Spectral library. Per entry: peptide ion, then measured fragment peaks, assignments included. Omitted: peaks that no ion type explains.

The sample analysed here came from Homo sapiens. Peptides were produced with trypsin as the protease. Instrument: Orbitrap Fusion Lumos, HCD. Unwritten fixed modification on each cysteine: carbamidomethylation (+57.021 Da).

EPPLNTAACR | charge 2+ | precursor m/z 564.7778
175.119 (19%) y1
183.150 (47%) internal-PL-CO
199.108 (26%) a2
209.093 (48%) b2-H2O
211.145 (20%) internal-PL
227.103 (8%) b2
306.146 (33%) b3-H2O
325.188 (34%) internal-PLN
335.151 (6%) y2
406.188 (21%) y3
443.219 (28%) y8-NH3++
451.731 (30%) y8++
477.226 (31%) y4
500.258 (27%) y9++
578.274 (65%) y5
634.321 (7%) b6-H2O
674.309 (12%) y6-H2O
675.293 (14%) y6-NH3
692.318 (76%) y6
805.402 (21%) y7
885.430 (17%) y8-NH3
902.456 (100%) y8
Probability: 0.99

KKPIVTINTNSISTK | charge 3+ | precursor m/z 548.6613
129.102 (40%) b2++
147.113 (15%) y1
183.150 (19%) internal-PI-CO
211.145 (15%) internal-PI
248.162 (11%) y2
257.198 (12%) b2
310.214 (16%) internal-PIV
335.194 (26%) y3
423.720 (11%) y8-H2O++
448.279 (10%) y4
467.336 (10%) b4
535.310 (21%) y5
566.406 (15%) b5
649.355 (32%) y6
649.443 (16%) b6-H2O
667.454 (46%) b6
750.404 (46%) y7
780.540 (13%) b7
846.435 (19%) y8-H2O
847.426 (34%) y8-NH3
864.447 (100%) y8
977.533 (17%) y9
1061.559 (10%) y10-NH3
Probability: 0.99